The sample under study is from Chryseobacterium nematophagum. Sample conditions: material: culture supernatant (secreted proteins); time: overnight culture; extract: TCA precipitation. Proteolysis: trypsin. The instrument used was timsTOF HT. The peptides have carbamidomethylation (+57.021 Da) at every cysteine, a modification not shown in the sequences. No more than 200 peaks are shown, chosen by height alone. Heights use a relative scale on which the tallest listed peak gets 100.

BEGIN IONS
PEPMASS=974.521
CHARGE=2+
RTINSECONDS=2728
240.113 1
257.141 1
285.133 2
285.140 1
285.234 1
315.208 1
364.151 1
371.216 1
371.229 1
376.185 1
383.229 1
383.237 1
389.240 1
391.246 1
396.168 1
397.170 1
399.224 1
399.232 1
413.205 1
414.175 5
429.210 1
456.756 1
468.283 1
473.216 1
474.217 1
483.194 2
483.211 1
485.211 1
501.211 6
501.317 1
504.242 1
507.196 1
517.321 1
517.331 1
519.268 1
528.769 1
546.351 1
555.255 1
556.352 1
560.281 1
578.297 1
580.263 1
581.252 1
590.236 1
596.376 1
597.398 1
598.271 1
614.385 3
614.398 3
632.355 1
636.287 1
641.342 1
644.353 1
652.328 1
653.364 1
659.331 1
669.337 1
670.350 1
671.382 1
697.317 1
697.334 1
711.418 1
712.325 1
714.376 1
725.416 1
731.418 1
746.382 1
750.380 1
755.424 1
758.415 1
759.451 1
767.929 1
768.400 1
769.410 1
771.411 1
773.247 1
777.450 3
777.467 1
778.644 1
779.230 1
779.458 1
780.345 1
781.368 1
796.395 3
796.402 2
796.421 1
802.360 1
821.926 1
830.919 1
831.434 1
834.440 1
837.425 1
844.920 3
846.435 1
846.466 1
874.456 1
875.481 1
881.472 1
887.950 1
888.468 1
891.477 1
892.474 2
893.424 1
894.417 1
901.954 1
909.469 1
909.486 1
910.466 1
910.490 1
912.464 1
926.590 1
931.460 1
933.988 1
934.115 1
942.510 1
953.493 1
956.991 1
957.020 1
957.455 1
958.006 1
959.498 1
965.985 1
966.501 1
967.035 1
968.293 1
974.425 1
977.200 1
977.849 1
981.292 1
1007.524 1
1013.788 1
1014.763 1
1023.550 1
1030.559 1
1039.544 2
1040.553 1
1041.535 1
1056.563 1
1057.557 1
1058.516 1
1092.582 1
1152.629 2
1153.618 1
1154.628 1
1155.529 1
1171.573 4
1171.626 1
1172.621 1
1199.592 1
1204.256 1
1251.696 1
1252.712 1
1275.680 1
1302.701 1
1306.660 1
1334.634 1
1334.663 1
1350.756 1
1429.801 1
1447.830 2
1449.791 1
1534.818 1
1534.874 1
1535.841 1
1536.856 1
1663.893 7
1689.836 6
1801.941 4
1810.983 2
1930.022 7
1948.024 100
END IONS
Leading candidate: HFESPVVLFDYPKEIK (prob. 0.99)
Mods: none
Molecular formula: C94H138N20O25
Theoretical neutral mass: 1947.0142 Da
Bonds covered: 15 of 15
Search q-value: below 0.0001
From protein: Asparagine--tRNA ligase (asnS, A0A3M7TF71)
Residues: 365-380
Neutral mass: 1947.027 Da
Residues the ladder does not order: none
Ions assigned: 389.240 y3 +EIK | 517.331 y4 +K | 614.385 y5 +P | 777.450 y6 +Y | 892.474 y7 +D | 1039.544 y8 +F | 1152.629 y9 +L | 1251.696 y10 +V | 1350.756 y11 +V | 1447.830 y12 +P | 1534.874 y13 +S | 767.929 y13(2+) | 1663.893 y14 +E | 1810.983 y15 +F | 285.133 b2 +HF | 414.175 b3 +E | 501.211 b4 +S | 598.271 b5 +P | 697.334 b6 +V | 796.395 b7 +V | 909.486 b8 +L | 1056.563 b9 +F | 528.769 b9(2+) | 1171.573 b10 +D | 1334.663 b11 +Y | 844.920 b14(2+) +PKE | 1801.941 b15 +I | 371.229 y3-18 | 596.376 y5-18 | 759.451 y6-18 | 874.456 y7-18 | 1429.801 y12-18 | 396.168 b3-18 | 483.194 b4-18 | 580.263 b5-18 | 891.477 b8-18 | 257.141 a2 | 473.216 a4 | 669.337 a6 | 768.400 a7 | 965.985 p-17(2+) | 1948.024 p | 364.151 int(FES) | 376.185 int(LFD) | 383.229 int(SPVV) | 413.205 int(ESPV) | 468.283 int(PKEI) | 504.242 int(DYPK) | 556.352 int(PVVLF) | 397.170 b3-18+i | 910.490 b8+i | 1040.553 y8+i